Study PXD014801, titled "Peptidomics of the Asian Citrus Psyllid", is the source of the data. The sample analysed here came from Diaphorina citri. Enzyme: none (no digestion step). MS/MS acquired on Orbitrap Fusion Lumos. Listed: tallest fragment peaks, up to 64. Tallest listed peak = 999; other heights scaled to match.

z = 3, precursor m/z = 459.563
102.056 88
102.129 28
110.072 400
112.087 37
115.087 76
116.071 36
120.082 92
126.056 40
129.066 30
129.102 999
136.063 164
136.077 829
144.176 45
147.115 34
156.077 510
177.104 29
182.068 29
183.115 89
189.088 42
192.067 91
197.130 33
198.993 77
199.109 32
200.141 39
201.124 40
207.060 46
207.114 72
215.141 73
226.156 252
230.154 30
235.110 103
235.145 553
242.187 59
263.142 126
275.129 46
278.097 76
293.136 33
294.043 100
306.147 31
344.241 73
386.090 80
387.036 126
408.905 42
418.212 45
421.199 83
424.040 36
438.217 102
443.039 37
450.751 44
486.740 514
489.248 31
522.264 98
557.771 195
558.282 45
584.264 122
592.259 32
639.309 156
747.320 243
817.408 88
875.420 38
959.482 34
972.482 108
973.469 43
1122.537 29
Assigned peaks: 156.077 y1, 293.136 y2, 421.199 y4, 584.264 y5, 747.320 y6, 875.420 y7, 438.217 y7++, 972.482 y8, 486.740 y8++, 522.264 y9++, 557.771 y10++, 639.309 y11++, 263.142 b2, 275.129 y2-H2O, 235.145 a2, 129.066 int GA, 207.114 int YA-CO, 226.156 int PK, 235.110 int YA, 306.147 int YAA, 110.072 imm(H), 136.077 imm(Y)
Peptide candidates:
1. VYAAPKYYGAHH (0.99)
Modifications: none
Theoretical neutral mass: 1375.6673 Da
Intensity explained: 58%
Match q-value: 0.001